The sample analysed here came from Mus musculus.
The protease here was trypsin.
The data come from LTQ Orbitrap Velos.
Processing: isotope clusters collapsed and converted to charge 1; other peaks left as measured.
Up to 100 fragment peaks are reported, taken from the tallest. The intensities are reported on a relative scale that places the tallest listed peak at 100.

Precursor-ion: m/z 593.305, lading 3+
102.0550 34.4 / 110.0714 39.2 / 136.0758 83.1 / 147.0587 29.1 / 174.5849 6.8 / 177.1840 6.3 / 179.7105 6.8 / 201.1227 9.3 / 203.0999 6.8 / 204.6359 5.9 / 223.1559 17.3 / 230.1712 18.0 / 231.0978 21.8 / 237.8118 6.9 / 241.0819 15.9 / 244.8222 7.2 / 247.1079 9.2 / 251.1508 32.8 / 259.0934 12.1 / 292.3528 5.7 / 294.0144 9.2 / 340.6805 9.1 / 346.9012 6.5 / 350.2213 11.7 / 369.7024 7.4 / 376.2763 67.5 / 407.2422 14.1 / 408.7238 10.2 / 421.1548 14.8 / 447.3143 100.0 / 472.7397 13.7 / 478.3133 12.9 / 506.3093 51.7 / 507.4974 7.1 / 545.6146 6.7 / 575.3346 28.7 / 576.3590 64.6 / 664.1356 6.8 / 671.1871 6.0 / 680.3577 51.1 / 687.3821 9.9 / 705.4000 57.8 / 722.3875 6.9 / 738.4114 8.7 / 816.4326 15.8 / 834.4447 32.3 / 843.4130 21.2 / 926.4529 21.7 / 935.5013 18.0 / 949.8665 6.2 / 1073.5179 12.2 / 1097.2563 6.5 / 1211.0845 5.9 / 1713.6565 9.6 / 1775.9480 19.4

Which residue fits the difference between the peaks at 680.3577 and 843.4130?
The step is 163.0553; tyrosine (Y) has residue mass 163.0633 and matches it.

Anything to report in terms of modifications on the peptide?
Yes, the peptide bears propionamide on C6 and a TMT 6/10/11-plex tag on K13.

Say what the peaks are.
376.2763 y(1), 447.3143 y(2), 576.3590 y(3), 705.4000 y(4), 834.4447 y(5), 935.5013 y(6), 251.1508 b(2), 350.2213 b(3), 407.2422 b(4), 506.3093 b(5), 680.3577 b(6), 340.6805 b(6)(2+), 843.4130 b(7), 472.7397 b(8)(2+), 1073.5179 b(9), 687.3821 y(4)-H2O, 816.4326 y(5)-H2O, 408.7238 y(5)-H2O(2+), 926.4529 b(8)-H2O, 223.1559 a(2), 478.3133 a(5), 231.0978 TE internal, 241.0819 EE-H2O internal, 259.0934 EE internal, 102.0550 imm. E, 110.0714 imm. H, 136.0758 imm. Y, 230.1712 intact tag

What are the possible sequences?
HLVGVC(+71.04)YTEEEAK(+229.16)
Reliability: 99%

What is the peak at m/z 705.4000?
Peak at m/z 705.4000, assigned y(4): the last 4 residues (EEAK), charge 1+.

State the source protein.
Cytochrome c1, heme protein, mitochondrial (Cyc1, Q9D0M3), residues 134 to 146.

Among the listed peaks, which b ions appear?
b2, b3, b4, b5, b6, b7, b8 and b9.